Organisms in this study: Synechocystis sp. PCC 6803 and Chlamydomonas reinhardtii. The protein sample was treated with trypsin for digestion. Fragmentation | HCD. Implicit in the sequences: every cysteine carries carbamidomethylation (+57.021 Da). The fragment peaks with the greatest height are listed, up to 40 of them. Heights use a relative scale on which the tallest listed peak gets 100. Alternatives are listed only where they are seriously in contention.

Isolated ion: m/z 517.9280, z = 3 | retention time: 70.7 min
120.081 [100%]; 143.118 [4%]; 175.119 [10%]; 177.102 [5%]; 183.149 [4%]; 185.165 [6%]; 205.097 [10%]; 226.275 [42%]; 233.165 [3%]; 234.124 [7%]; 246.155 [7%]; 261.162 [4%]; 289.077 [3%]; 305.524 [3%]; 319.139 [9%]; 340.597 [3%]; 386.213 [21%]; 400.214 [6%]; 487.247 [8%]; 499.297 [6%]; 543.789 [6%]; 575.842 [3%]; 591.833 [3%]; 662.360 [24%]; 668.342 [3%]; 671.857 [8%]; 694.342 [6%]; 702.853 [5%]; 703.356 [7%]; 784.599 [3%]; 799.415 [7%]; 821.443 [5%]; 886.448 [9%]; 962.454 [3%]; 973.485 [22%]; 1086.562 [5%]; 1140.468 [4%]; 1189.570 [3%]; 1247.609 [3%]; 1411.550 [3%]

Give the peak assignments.
| m/z | ion |
|---|---|
| 120.08 | imm F |
| 175.12 | y1 |
| 177.10 | a2 |
| 205.10 | b2 |
| 233.17 | FL-CO internal |
| 261.16 | FL internal |
| 319.14 | b3 |
| 386.21 | y3 |
| 400.21 | y6^2 |
| 487.25 | y8^2 |
| 499.30 | y4 |
| 543.79 | y9^2 |
| 662.36 | y5 |
| 694.34 | y12-NH3^2 |
| 702.85 | y12^2 |
| 703.36 | y12^2+i |
| 799.42 | y6 |
| 886.45 | y7 |
| 973.49 | y8 |
| 1086.56 | y9 |

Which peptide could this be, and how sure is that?
1) FGNFLSSHYIPNR [secure]

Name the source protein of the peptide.
ACT domain-containing protein (CHLRE_18g749447v5, A0A2K3CNJ5, Chlamydomonas reinhardtii), residues 638 to 650.

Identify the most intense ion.
The peak at m/z 120.081 is assigned to imm F, which represents the immonium ion of phenylalanine.